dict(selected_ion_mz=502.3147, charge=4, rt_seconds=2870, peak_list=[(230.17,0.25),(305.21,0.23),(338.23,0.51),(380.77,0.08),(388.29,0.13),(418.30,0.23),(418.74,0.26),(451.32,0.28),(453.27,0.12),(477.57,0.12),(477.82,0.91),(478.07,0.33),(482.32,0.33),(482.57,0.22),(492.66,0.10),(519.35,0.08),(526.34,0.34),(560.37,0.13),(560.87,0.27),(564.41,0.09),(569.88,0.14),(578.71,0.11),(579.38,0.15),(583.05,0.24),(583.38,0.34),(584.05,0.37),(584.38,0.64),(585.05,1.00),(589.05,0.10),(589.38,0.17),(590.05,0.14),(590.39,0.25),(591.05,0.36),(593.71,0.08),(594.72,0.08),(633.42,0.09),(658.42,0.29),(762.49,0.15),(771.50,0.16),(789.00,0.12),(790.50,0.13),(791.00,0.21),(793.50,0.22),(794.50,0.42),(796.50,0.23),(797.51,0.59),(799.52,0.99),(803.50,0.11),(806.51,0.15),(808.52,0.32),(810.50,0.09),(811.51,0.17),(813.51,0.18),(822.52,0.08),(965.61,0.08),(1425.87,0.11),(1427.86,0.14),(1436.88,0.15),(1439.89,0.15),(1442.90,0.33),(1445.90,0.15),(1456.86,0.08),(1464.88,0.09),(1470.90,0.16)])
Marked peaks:
451.32 y1 +K(tmtpro)
418.30 b1 +(tmtpro)-L
519.35 b2 +T
338.23 b3 2+ +R
560.87 y5-H3PO4 2+
1470.90 y7-NH3
658.42 b3-NH3
771.50 b4-NH3
477.82 prec-H3PO4 4+
305.21 cleaved tag
478.07 prec-H3PO4 4+ 13C
Best match: (tmtpro)-LTRIPS(ph)AK(tmtpro)K(tmtpro) - 99%
Mods: a TMTpro tag on the N-terminus, phosphorylation on S6, a TMTpro tag on K8 and a TMTpro tag on K9
Elemental formula: C69[13C]21H160N17[15N]6O24P
Cleavages seen: 4 of 8
Source protein: Astrocytic phosphoprotein PEA-15 (PEA15, Q15121)
Protein positions: 99-107
Species: Homo sapiens
Neutral mass: 2005.230 Da
Stretches of unproven order: I4-K8

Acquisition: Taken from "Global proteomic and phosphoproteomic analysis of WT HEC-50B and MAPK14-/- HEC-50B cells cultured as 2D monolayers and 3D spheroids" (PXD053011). The biological source of the sample is Homo sapiens. The sample: strain: HEC-50B; material: cells; time: 12 days culture; extract: phosphopeptides (Fe-NTA enrichment); mixed conditions: wild type and MAPK14 knockout, 2D monolayer and 3D spheroid; fraction: 1. The protein sample was treated with trypsin for digestion. Instrument = Orbitrap Exploris 480; fragmentation = HCD.